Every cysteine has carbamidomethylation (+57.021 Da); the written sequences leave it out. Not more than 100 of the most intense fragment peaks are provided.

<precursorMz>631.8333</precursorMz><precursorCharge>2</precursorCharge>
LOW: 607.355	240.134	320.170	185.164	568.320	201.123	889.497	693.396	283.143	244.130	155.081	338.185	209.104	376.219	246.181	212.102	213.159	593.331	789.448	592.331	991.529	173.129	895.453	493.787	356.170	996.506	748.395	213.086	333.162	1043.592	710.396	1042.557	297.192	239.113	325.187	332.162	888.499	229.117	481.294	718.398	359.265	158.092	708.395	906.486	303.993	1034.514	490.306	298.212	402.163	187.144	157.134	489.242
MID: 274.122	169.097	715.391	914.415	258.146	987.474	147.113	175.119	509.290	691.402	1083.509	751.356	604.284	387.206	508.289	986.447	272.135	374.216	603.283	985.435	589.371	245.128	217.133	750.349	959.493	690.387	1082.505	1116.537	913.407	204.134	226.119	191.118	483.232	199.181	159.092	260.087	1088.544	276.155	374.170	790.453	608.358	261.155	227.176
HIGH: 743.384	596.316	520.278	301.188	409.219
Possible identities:
1. RDPNLFPFEK, 0.99
Calculated monoisotopic mass: 1261.6455 Da
Error: +5.2 ppm
Matched intensity: 26%
From protein: Large ribosomal subunit protein mL40 (MRPL40, Q9NQ50)
Measured neutral mass: 1261.652 Da
Ion assignments:
- y1, 147.11
- y2-H2O, 258.15
- b2, 272.14
- y2, 276.16
- internal-PNL, 325.19
- internal-PFE, 374.17
- b4, 483.23
- y4, 520.28
- a5, 568.32
- b5, 596.32
- a6, 715.39
- b6, 743.38
- y8, 991.53
- y9-H2O, 1088.54
- b9, 1116.54

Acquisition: The sample derives from Homo sapiens. Peptides were generated by digestion with trypsin. Instrument = Q Exactive HF.